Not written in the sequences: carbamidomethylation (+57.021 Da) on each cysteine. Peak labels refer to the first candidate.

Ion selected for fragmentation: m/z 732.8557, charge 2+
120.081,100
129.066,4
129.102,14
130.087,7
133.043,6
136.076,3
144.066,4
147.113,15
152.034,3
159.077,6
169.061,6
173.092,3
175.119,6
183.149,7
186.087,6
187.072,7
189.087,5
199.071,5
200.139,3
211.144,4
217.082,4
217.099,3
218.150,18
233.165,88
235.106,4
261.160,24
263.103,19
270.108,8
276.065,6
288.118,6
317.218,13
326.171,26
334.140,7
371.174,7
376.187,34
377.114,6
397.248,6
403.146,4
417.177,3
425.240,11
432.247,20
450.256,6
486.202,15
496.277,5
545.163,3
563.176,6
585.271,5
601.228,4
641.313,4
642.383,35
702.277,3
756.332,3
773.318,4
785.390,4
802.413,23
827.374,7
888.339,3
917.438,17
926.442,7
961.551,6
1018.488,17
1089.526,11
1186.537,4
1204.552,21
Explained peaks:
y1 +K 147.113
y2 +A 218.150
y3 +V 317.218
y4 +D 432.247
y6 +PI 642.383
y7 +C 802.413
y8 +D 917.438
y9 +T 1018.488
y10 +A 1089.526
y11 +D 1204.552
b2 +LF 261.160
b3 +D 376.187
y1-H2O 129.102
y1-NH3 130.087
y2-H2O 200.139
y7-NH3 785.390
y11-H2O 1186.537
a2 233.165
int DA-CO 159.077
int AT 173.092
int PI-CO 183.149
int DA 187.072
int TD-CO 189.087
int TD-H2O 199.071
int PI 211.144
int TD 217.082
int FD-CO 235.106
int FD 263.103
int DAT-H2O 270.108
int DC 276.065
int DAT 288.118
int PID 326.171
int FDA 334.140
int CPI 371.174
int TDC 377.114
int DATD 403.146
int PIDV 425.240
int DCPI 486.202
int PIDVA 496.277
imm(F) 120.081
imm(C(cam)) 133.043
Ranking:
#1 LFDATDCPIDVAK | 99%
PTMs: only the fixed ones; Chemical formula: C64H101N15O22S; Precursor mass error: +0.1 ppm; Backbone bonds with an ion: 10 of 12; Neutral mass: 1463.697 Da

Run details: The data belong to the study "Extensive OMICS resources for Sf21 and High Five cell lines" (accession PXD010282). The study covers Spodoptera frugiperda and Trichoplusia ni. The sample was digested using trypsin. Fragments with a clear isotope pattern were recalculated as singly charged ions.